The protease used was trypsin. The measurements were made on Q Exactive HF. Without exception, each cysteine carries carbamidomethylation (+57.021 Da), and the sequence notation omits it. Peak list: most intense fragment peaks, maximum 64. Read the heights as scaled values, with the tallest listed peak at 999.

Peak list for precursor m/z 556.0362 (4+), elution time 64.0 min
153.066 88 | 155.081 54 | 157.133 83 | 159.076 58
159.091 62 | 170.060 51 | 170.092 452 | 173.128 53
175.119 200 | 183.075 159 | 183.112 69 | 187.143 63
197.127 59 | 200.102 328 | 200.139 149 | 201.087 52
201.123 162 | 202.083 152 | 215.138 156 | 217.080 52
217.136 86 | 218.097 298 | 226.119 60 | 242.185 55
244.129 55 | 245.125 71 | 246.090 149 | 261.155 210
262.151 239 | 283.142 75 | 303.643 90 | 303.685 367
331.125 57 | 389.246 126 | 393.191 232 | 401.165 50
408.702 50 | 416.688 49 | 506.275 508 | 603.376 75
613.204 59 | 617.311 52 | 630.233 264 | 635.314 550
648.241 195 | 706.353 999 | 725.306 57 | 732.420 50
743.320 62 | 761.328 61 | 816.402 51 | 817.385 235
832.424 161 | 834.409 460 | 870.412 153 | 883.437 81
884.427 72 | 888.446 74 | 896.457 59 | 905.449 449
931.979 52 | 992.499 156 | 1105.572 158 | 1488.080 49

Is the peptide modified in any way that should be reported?
No modifications to list.

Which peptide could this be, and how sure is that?
NMLAQDDSLKIEMETIKNK
ID confidence: 99%

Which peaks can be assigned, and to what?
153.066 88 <none> | 155.081 54 <none> | 157.133 83 <none> | 159.076 58 <none>
159.091 62 <none> | 170.060 51 <none> | 170.092 452 <none> | 173.128 53 <none>
175.119 200 <none> | 183.075 159 <none> | 183.112 69 <none> | 187.143 63 <none>
197.127 59 <none> | 200.102 328 <none> | 200.139 149 <none> | 201.087 52 <none>
201.123 162 <none> | 202.083 152 <none> | 215.138 156 <none> | 217.080 52 <none>
217.136 86 <none> | 218.097 298 <a2> | 226.119 60 <none> | 242.185 55 <none>
244.129 55 <y2-NH3> | 245.125 71 <none> | 246.090 149 <b2> | 261.155 210 <y2>
262.151 239 <none> | 283.142 75 <none> | 303.643 90 <none> | 303.685 367 <none>
331.125 57 <none> | 389.246 126 <y3> | 393.191 232 <none> | 401.165 50 <none>
408.702 50 <none> | 416.688 49 <none> | 506.275 508 <none> | 603.376 75 <y5>
613.204 59 <none> | 617.311 52 <none> | 630.233 264 <none> | 635.314 550 <none>
648.241 195 <none> | 706.353 999 <none> | 725.306 57 <none> | 732.420 50 <y6>
743.320 62 <none> | 761.328 61 <none> | 816.402 51 <none> | 817.385 235 <none>
832.424 161 <y14²⁺> | 834.409 460 <none> | 870.412 153 <none> | 883.437 81 <none>
884.427 72 <none> | 888.446 74 <none> | 896.457 59 <y15²⁺> | 905.449 449 <none>
931.979 52 <y16²⁺> | 992.499 156 <y8> | 1105.572 158 <y9> | 1488.080 49 <none>
Further peaks fit a co-eluting peptide: NSETDTIAQAELMSR (3+, m/z 555.93): 175.119 -> y1 | 202.083 -> b2 | 262.151 -> y2 | 331.125 -> b3 | 393.191 -> y3 | 506.275 -> y4 | 635.314 -> y5 | 648.241 -> b6 | 706.353 -> y6 | 761.328 -> b7 | 834.409 -> y7 | 905.449 -> y8